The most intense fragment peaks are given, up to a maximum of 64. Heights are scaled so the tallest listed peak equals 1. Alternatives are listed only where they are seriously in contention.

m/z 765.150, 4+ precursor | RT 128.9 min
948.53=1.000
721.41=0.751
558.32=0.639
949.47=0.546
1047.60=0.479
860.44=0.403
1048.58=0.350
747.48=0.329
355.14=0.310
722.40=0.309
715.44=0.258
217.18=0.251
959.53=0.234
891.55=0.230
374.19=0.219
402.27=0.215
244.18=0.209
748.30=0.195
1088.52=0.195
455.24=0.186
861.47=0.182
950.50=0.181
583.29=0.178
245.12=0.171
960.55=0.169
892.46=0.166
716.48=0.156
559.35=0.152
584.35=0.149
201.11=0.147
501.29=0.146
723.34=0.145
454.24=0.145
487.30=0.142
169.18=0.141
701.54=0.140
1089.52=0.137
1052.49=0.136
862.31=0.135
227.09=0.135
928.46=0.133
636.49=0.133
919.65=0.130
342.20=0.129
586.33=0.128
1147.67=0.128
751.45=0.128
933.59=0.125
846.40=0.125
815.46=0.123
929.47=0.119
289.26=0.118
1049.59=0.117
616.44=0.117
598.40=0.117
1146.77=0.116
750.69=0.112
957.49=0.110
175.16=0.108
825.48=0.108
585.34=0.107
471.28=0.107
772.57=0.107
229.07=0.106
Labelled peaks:
y1 +R	175.16
y2 +N	289.26
y3 +L	402.27
y4 +V	501.29
y5 +G	558.32
y6 +Y	721.41
y8 +GI	891.55
y9 +G	948.53
y10 +V	1047.60
y11 +V	1146.77
b3 +LME	374.19
b4 +P	471.28
b6 +IY	747.48
b7 +L	860.44
b8 +V	959.53
b9 +E	1088.52
b2-H2O	227.09
a2	217.18
y5 M+1	559.35
y6 M+1	722.40
b6 M+1	748.30
b7 M+1	861.47
y9 M+1	949.47
b8 M+1	960.55
y10 M+1	1048.58
b9 M+1	1089.52
Peptide candidates:
#1 LMEPIYLVEIQC(nem)PEQVVGGIYGVLNR, secure
Share of listed intensity explained: 58% | Neutral mass: 3056.571 Da | Stretches of unproven order: L1-E3, I5-Y6, I10-Q15, G19-I20

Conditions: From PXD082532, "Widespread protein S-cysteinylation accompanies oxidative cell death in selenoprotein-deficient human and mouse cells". The study covers Homo sapiens and Mus musculus. The study asks whether disrupting selenocysteine metabolism upstream of GPX4 drives oxidative cell death, measuring protein S-cysteinylation. PSTK-knockout human HT-1080 cells and Txnrd1-knockout mouse Pfa1 cells were treated with or without buthionine sulfoximine to deplete glutathione, in the presence of liproxstatin-1, and cysteinylated, NEM-capped and unmodified cysteines were quantified in the same run. In situ TCA precipitation, lysis with NEM thiol blocking, acetone re-precipitation, in-gel trypsin digestion; C18 nanoLC 130-min gradient, Orbitrap Fusion Lumos with FAIMS (-40/-55/-70 V), DDA with HCD and ion-trap MS2. Sample details: extract: in-gel tryptic digest. enzyme=trypsin. The instrument was Orbitrap Fusion Lumos, and the fragmentation method was HCD. Fragments were measured at unit resolution, so match them within 0.5 m/z.